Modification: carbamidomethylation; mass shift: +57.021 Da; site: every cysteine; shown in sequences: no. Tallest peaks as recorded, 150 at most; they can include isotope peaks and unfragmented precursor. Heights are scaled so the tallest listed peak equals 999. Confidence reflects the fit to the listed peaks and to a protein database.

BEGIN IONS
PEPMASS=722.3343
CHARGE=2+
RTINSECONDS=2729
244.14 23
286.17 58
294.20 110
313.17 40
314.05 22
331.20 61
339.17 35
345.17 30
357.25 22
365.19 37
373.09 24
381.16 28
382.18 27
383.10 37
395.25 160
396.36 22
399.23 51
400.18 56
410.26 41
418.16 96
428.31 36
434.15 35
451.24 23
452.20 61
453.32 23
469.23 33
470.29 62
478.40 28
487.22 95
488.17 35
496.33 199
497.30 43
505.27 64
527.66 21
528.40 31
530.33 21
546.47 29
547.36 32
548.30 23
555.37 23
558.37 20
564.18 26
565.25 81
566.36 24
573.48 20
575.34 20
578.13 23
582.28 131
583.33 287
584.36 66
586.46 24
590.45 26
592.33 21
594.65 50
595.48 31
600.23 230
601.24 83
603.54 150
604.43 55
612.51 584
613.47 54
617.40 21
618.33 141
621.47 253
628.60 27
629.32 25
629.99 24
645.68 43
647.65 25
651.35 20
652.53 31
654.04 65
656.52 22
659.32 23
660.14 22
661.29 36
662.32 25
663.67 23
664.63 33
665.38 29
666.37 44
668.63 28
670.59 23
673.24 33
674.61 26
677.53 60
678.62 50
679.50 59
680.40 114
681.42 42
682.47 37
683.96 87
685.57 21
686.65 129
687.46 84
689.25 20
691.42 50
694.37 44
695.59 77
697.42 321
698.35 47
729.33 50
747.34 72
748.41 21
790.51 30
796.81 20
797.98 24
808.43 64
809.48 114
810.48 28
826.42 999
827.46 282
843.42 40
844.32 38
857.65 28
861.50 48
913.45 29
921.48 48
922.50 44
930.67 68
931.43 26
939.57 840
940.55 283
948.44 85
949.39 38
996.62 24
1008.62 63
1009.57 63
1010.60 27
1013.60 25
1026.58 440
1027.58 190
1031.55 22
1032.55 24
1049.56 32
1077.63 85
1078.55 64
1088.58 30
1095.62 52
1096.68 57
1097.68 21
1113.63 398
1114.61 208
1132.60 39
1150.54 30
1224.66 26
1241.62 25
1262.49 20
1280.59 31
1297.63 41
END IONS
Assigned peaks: 294.20: y2 +FK | 395.25: y3 +T | 496.33: y4 +T | 583.33: y5 +S | 697.42: y6 +N | 826.42: y7 +E | 939.57: y8 +L | 1026.58: y9 +S | 1113.63: y10 +S | 1241.62: y11 +Q | 621.47: y11^2 | 331.20: b3 +SDQ | 418.16: b4 +S | 505.27: b5 +S | 618.33: b6 +L | 747.34: b7 +E | 861.50: b8 +N | 948.44: b9 +S | 1049.56: b10 +T | 1150.54: b11 +T | 1297.63: b12 +F | 565.25: y5-H2O | 680.40: y6-NH3 | 808.43: y7-H2O | 809.48: y7-NH3 | 921.48: y8-H2O | 1095.62: y10-H2O | 1224.66: y11-NH3 | 612.51: y11-H2O^2 | 313.17: b3-H2O | 400.18: b4-H2O | 487.22: b5-H2O | 600.23: b6-H2O | 729.33: b7-H2O | 843.42: b8-H2O | 1280.59: b12-NH3 | 396.36: y3 isotope | 497.30: y4 isotope | 584.36: y5 isotope | 601.24: b6-H2O isotope | 681.42: y6-NH3 isotope | 698.35: y6 isotope | 748.41: b7 isotope | 810.48: y7-NH3 isotope | 827.46: y7 isotope | 940.55: y8 isotope | 949.39: b9 isotope | 1027.58: y9 isotope | 1114.61: y10 isotope
First choice: SDQSSLENSTTFK
Probability correct: 99%
Chemical formula: C59H94N16O26 | Mass error: +1.1 ppm | Intensity explained: 67% | Cleavages seen: 11 of 12 | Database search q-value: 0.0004 | Taxon: Mesomycoplasma hyopneumoniae | Neutral mass: 1442.654 Da

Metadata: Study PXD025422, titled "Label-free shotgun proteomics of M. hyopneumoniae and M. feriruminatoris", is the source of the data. The study covers Mesomycoplasma hyopneumoniae 232 and Mycoplasma feriruminatoris. Sample conditions: strain: 232; material: cells; medium: Hayflick medium without glucose with 0.5% sodium pyruvate; time: 48 h growth. The digest was prepared with trypsin. Note that the data were acquired on LTQ Orbitrap Velos with CID fragmentation. MS2 resolution: low (0.5 m/z tolerance).